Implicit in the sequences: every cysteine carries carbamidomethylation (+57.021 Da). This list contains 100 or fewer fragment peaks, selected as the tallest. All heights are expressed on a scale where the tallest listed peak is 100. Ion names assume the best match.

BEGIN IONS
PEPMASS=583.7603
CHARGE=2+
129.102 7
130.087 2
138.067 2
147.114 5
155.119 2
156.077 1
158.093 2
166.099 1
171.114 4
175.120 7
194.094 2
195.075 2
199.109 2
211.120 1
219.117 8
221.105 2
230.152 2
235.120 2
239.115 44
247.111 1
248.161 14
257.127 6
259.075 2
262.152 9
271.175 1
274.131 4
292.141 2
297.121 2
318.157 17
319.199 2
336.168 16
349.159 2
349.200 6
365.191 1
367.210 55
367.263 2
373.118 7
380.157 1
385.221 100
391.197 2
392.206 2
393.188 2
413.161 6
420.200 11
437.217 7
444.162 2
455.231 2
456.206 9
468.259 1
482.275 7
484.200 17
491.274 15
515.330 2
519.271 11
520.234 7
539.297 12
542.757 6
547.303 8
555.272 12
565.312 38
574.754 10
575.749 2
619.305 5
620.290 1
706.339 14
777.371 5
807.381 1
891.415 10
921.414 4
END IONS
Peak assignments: 175.120 y1 +R | 262.152 y2 +S | 391.197 y3 +E | 520.234 y4 +E | 619.305 y5 +V | 706.339 y6 +S | 777.371 y7 +A | 891.415 y8 +N | 158.093 y1-NH3 | 259.075 b2-NH3 | 373.118 b3-NH3 | 444.162 b4-NH3 | 574.754 prec-H2O 2+
Peptide call: QM(+15.99)NASVEESR
Reliability: good, 90%
Close rivals: none
Modified residues: oxidation on M2 | Molecular formula: C44H75N15O20S | Precursor mass error: +2.3 ppm | Precursor neutral mass: 1165.506 Da | Order taken from the database: Q1-M2

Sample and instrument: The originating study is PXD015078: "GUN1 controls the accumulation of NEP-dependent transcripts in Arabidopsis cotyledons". Species: Arabidopsis thaliana. Recorded for this sample: strain: Col-0; genotype: wild type; material: seedlings (cotyledons); treatment: none (no lincomycin); time: 6 days after sowing; extract: soluble protein fraction. The proteins had been digested by trypsin. Data acquired on Q Exactive.